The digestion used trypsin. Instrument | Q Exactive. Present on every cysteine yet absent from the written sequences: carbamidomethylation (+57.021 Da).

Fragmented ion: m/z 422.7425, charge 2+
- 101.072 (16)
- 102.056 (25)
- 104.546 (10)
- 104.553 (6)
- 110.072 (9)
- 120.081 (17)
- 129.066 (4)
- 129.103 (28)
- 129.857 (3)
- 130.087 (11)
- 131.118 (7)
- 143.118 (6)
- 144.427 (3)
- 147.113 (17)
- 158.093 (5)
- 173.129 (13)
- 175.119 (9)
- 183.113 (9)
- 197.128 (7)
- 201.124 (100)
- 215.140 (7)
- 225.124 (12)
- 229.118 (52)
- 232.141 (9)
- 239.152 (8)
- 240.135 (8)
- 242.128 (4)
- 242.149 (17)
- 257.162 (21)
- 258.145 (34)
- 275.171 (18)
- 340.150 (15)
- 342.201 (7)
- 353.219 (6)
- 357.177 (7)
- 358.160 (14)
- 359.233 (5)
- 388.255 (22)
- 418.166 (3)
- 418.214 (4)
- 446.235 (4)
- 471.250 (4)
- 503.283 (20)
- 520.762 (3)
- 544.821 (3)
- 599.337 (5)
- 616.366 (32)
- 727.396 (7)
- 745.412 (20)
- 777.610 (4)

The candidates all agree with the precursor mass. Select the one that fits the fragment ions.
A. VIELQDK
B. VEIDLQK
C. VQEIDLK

B, namely VEIDLQK.

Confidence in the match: 99%
Peak annotations:
101.072: Imm-Q
102.056: Imm-E
129.103: y1-18
130.087: y1-17
147.113: y1
201.124: a2
229.118: b2
242.149: int(LQ)
257.162: y2-18
258.145: y2-17
275.171: y2
340.150: int(EID-18)
342.201: b3
357.177: int(DLQ)
358.160: int(EID)
388.255: y3
503.283: y4
599.337: y5-17
616.366: y5
727.396: y6-18
745.412: y6